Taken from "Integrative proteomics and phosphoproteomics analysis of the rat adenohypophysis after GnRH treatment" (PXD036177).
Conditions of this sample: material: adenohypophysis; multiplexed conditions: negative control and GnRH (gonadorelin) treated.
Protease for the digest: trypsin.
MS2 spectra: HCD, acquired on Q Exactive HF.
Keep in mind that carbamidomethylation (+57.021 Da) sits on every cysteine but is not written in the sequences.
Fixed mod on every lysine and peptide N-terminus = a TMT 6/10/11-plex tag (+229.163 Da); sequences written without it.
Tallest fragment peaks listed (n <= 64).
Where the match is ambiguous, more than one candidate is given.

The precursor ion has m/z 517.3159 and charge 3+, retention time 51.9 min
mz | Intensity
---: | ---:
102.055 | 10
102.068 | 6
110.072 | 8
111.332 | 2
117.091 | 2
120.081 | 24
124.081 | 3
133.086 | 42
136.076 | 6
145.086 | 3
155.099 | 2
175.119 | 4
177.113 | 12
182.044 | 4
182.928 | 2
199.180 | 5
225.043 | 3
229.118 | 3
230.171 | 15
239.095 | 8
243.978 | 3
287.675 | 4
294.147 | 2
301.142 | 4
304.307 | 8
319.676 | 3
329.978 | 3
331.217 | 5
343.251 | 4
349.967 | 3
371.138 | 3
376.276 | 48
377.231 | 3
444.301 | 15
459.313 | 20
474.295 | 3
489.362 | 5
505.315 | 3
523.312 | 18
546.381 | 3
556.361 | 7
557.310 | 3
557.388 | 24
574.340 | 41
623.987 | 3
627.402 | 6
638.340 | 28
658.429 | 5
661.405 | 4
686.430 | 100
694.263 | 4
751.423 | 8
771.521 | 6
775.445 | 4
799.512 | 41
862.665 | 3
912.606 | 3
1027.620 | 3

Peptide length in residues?
The peptide has 9 residues.

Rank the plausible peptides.
TLLELLDM(+15.99)K - very high

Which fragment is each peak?
102.055 is imm. E | 229.118 is internal-LD | 230.171 is intact tag | 287.675 is y3-CH4SO²⁺ | 319.676 is y3²⁺ | 331.217 is b1 | 376.276 is y1 | 444.301 is b2 | 459.313 is y2-CH4SO | 523.312 is y2 | 557.388 is b3 | 574.340 is y3-CH4SO | 638.340 is y3 | 686.430 is b4 | 751.423 is y4 | 771.521 is a5 | 799.512 is b5 | 912.606 is b6 | 1027.620 is b7

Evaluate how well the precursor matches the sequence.
Error in ppm: +3.6 (calculated m/z 517.3140).